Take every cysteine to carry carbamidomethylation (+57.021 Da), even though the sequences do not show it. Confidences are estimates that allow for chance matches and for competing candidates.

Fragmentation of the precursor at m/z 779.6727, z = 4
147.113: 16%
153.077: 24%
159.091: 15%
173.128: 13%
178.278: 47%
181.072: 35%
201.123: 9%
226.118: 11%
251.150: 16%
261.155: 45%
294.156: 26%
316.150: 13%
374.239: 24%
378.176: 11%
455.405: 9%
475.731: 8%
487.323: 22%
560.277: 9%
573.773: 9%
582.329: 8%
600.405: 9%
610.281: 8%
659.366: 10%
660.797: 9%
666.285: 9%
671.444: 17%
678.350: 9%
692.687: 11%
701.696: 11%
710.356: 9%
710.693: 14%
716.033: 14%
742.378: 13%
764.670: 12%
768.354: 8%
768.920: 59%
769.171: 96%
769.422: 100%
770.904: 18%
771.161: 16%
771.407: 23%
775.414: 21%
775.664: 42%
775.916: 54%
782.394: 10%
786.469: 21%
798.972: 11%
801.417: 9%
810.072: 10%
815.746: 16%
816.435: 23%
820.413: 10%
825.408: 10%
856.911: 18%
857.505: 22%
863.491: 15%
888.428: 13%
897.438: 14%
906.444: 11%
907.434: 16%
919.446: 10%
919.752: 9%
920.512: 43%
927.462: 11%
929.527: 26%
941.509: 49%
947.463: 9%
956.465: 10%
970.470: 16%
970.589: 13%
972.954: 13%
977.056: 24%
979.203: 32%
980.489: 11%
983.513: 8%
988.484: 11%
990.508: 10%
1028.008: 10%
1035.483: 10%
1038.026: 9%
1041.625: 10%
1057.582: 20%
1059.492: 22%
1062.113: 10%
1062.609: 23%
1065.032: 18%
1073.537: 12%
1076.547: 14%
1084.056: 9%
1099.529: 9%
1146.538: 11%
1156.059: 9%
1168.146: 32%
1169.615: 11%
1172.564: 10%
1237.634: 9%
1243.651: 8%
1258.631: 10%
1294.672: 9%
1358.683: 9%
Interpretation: [+43.0058]-HLTEEKPDGLINEATRQVALADAILINK - 60%
Measured neutral mass: 3114.662 Da
Peaks accounted for:
147.113 → y1+ +K
261.155 → y2+ +N
374.239 → y3+ +I
487.323 → y4+ +L
600.405 → y5+ +I
671.444 → y6+ +A
786.469 → y7+ +D
857.505 → y8+ +A
970.589 → y9+ +L
1041.625 → y10+ +A
798.972 → y15++
863.491 → y16++ +E
920.512 → y17++ +N
977.056 → y18++ +I
1062.113 → y20++ +GL
1168.146 → y22++ +PD
941.509 → y26+++
979.203 → y27+++ +L
181.072 → b1+ +[+43.0058]-H
294.156 → b2+ +L
988.484 → b17++
1038.026 → b18++ +V
1073.537 → b19++ +A
716.033 → b19+++
815.746 → b22+++ +LAD
1258.631 → b23++ +A
1146.538 → b10-NH3+
573.773 → b10-NH3++
1065.032 → b19-NH3++
153.077 → a1+
775.414 → p-NH3++++
775.664 → p-NH3++++ M+1
775.916 → p-NH3++++ M+2
1062.609 → y20++ M+1

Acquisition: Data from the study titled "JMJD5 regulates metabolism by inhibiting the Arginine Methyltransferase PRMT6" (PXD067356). Species in the dataset: Homo sapiens and Mus musculus. Recorded for this sample: genotype: JMJD5 wild type. Proteins were cut into peptides with trypsin. For these measurements the instrument was Orbitrap Fusion Lumos and fragmentation was done by HCD.